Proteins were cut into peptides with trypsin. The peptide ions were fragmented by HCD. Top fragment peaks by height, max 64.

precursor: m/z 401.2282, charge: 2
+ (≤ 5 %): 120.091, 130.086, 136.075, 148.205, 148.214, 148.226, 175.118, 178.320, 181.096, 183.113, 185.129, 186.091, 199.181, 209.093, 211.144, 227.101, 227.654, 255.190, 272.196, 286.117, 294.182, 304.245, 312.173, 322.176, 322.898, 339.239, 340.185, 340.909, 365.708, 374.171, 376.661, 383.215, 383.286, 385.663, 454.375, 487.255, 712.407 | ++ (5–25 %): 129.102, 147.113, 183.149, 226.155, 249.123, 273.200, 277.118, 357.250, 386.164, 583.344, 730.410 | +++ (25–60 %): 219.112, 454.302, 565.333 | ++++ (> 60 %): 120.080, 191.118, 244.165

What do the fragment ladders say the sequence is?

A neutral mass of 800.442 Da follows from the precursor at m/z 401.2282 with charge 2+.

Here is the y series, read from the C-terminus and starting from water plus a proton (19.018):
y1 147.113: +128.095 = K
y2 244.165: +97.052 = P
y3 357.250: +113.085 = L/I
y4 454.302: +97.052 = P
y5 583.344: +129.042 = E
y6 730.410: +147.066 = F
Final y -> MH+: 71.04 = A

Calculated mass 800.443 Da; matched peptide AFEPLPK. The mass differences alone cannot distinguish L from I.

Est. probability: 0.99
What each peak is: y1 = 147.113 | y2 = 244.165 | y3 = 357.250 | y4 = 454.302 | y4²⁺ = 227.654 | y5 = 583.344 | y6 = 730.410 | y6²⁺ = 365.708 | b2 = 219.112 | y1-H2O = 129.102 | y1-NH3 = 130.086 | y2-H2O = 226.155 | y3-H2O = 339.239 | y5-H2O = 565.333 | y6-H2O = 712.407 | a2 = 191.118 | internal-PL-CO = 183.149 | internal-EP-H2O = 209.093 | internal-PL = 211.144 | internal-EP = 227.101 | internal-FE-CO = 249.123 | internal-FE = 277.118 | internal-EPL-H2O = 322.176 | internal-EPL = 340.185 | internal-FEP = 374.171 | internal-FEPL = 487.255 | imm(F) = 120.080